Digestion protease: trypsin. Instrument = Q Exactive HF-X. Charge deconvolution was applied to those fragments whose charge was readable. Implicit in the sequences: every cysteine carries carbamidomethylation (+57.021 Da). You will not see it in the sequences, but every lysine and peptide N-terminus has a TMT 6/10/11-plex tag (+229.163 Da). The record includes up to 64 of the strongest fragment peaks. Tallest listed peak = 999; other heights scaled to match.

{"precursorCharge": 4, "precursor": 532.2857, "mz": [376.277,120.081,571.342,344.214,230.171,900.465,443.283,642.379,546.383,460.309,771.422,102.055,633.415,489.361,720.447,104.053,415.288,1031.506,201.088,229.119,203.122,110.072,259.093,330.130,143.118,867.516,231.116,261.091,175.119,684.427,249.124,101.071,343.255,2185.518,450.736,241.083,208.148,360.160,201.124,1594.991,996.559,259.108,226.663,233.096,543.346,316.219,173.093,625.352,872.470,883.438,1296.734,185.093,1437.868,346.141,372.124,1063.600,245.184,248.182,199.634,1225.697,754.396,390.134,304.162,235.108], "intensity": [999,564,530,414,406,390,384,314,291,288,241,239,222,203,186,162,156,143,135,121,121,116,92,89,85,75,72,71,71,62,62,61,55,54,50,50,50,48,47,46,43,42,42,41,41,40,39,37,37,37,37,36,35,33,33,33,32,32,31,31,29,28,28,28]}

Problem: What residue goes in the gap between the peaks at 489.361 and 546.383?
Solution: Between the peaks lies a gap of 57.022, matching glycine (G), for which the residue mass is 57.021.

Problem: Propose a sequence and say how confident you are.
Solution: NVQAEEMVEFSSGLK 0.99

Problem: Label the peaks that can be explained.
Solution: 101.07 imm(Q) | 102.06 imm(E) | 104.05 imm(M) | 120.08 imm(F) | 173.09 internal AE-CO | 201.09 internal AE | 201.12 internal VE-CO | 203.12 internal MV-CO | 229.12 internal VE | 230.17 cleaved tag | 231.12 internal MV | 233.10 internal EM-CO | 235.11 internal FS | 241.08 internal EE-H2O | 245.18 y2++ | 259.09 internal EE | 261.09 internal EM | 316.22 a1+ | 330.13 internal AEE | 344.21 b1+ | 360.16 internal EMV | 372.12 internal EEM-H2O | 376.28 y1+ | 390.13 internal EEM | 415.29 a2+ | 443.28 b2+ | 489.36 y2+ | 543.35 a3+ | 546.38 y3+ | 571.34 b3+ | 625.35 b4-NH3+ | 633.42 y4+ | 642.38 b4+ | 720.45 y5+ | 754.40 b5-NH3+ | 771.42 b5+ | 867.52 y6+ | 872.47 a6+ | 883.44 b6-NH3+ | 900.47 b6+ | 996.56 y7+ | 1031.51 b7+

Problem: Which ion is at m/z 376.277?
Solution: Peak at m/z 376.277, assigned y1+: the last residue (K), charge 1+.

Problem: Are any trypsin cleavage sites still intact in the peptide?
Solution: No missed cleavages.

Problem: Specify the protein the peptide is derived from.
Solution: ATP synthase F(1) complex subunit alpha, mitochondrial (ATP5F1A, P25705), residues 89 to 103.